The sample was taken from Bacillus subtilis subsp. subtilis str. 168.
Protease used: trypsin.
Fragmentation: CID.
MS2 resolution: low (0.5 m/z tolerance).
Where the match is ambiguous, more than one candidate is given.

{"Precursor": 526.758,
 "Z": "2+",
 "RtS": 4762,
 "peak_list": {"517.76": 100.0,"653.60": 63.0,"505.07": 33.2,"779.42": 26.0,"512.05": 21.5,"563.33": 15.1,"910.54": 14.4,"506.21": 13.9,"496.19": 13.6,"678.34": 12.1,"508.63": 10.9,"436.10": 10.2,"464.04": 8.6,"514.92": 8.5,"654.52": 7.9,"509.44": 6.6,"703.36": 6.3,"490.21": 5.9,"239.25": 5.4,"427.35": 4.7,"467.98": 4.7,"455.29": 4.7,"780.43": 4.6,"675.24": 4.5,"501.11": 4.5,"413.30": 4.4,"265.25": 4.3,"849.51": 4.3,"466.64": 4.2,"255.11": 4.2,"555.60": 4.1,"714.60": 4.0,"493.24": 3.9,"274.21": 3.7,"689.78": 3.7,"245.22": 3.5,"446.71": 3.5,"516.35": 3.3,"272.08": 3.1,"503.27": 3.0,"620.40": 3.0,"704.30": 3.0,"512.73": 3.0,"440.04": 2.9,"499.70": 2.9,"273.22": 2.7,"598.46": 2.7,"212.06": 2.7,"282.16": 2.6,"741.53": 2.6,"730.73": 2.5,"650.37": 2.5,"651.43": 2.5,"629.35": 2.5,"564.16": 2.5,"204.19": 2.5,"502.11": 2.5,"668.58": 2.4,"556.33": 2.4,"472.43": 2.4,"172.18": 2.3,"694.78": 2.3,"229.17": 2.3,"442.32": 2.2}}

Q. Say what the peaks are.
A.
- y2, 204.19
- y5, 563.33
- y6, 678.34
- y7, 779.42
- y8, 910.54
- b2, 274.21
- b4, 490.21
- b7, 849.51
- parent-H2O^2, 517.76
- y5+i, 564.16
- y7+i, 780.43

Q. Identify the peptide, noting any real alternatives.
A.
1. [+43.0058]-VMTDPYVGK (highly likely, 90%)

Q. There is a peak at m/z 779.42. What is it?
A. The signal at m/z 779.42 is annotated y7: the last 7 residues (TDPYVGK), charge 1+.

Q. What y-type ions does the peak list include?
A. y2, y5, y6, y7 and y8.

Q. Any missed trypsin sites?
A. It has none.